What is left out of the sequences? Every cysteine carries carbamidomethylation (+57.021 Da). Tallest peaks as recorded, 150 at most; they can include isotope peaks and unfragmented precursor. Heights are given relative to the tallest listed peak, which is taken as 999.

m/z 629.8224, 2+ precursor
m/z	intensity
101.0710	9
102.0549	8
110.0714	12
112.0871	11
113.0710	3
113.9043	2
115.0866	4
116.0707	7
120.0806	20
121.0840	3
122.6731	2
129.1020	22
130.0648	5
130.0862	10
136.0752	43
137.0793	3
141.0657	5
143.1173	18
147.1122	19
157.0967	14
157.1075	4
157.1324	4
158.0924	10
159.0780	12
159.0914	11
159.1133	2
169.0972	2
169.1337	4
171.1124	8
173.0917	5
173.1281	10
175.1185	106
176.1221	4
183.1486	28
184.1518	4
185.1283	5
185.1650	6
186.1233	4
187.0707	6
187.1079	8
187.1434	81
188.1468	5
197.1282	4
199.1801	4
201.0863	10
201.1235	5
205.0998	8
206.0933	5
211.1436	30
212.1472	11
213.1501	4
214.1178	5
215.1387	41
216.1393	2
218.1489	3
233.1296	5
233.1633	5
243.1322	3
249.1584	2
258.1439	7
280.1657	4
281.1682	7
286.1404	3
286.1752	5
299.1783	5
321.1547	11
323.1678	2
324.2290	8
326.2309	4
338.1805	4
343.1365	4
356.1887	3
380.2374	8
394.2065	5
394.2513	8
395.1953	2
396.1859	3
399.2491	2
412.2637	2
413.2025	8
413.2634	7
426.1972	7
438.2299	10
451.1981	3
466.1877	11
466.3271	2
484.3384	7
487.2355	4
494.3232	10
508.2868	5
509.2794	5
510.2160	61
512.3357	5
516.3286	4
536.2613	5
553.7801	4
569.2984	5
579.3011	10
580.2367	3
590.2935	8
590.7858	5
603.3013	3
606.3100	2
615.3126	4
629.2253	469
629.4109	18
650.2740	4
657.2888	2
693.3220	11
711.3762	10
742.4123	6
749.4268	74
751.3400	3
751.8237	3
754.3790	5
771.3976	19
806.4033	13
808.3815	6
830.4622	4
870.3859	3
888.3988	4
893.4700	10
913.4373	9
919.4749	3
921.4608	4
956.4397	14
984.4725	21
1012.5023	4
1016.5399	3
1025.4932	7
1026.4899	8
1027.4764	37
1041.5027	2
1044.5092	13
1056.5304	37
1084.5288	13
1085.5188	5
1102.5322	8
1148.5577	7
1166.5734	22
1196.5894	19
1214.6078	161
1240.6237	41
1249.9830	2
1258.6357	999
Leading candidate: TIASDGIAGLYR with a sodium ion in place of a proton (+21.982 Da) (unlocalised) [possible]
Fragment assignments: y1+ 175.12; y2+ 338.18; y4+ 508.29; y7+ 749.43; y9++ 487.24; y10+ 1044.51; y11++ 579.30; b2+ 215.14; b3+ 286.18; b5+ 510.22; b9+ 808.38; b10+ 921.46; b11+ 1084.53; y1-H2O+ 157.11; y1-NH3+ 158.09; y2-NH3+ 321.15; y9-NH3+ 956.44; y10-H2O+ 1026.49; y10-NH3+ 1027.48; b2-H2O+ 197.13; a2+ 187.14; a10+ 893.47; a11+ 1056.53; parent+ 1258.64; Imm-R-NH3 112.09; Imm-Y 136.08; Imm-Y M+1 137.08; y1+ M+1 176.12; a2+ M+1 188.15

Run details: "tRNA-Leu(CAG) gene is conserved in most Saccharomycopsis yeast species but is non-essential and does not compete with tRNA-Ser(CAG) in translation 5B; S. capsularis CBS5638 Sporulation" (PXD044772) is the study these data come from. The biological material was derived from Saccharomycopsis capsularis. Sample details: strain: CBS5638; material: cells; treatment: sporulation; time: 24 days; medium: YM agar. Cleavage enzyme: trypsin. The instrument was Q Exactive. Fragments with a clear isotope pattern were recalculated as singly charged ions.